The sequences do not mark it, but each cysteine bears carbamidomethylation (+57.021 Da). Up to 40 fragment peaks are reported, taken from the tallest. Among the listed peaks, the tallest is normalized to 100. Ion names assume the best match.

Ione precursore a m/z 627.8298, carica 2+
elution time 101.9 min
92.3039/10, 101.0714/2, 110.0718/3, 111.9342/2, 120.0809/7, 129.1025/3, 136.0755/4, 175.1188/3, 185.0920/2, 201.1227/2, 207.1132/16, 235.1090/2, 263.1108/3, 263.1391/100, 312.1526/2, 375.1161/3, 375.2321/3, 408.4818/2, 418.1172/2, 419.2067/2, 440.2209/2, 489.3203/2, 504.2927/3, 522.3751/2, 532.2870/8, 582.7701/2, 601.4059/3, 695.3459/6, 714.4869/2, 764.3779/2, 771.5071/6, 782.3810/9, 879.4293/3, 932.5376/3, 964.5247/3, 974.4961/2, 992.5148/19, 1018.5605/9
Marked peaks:
y2 +PF: 263.14
b2 +SP: 185.09
b4 +PH: 419.21
b5 +I: 532.29
b6 +Y: 695.35
b7 +S: 782.38
b8 +P: 879.43
b8(2+): 440.22
b9 +I: 992.51
b7-H2O: 764.38
b9-H2O: 974.50
a5: 504.29
a9: 964.52
Imm-H: 110.07
Imm-F: 120.08
Imm-Y: 136.08
Potential peptides:
  SPPHIYSPIPF (99%)
Molecular formula: C62H87N13O15
Neutral mass: 1253.645 Da

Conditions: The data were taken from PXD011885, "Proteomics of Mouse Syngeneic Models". Source species: Mus musculus. Recorded for this sample: strain: CT26; tumor type: colorectal cancer; extract: membrane-enriched fraction. Cleavage enzyme: trypsin. Spectra from Q Exactive, fragmentation method HCD.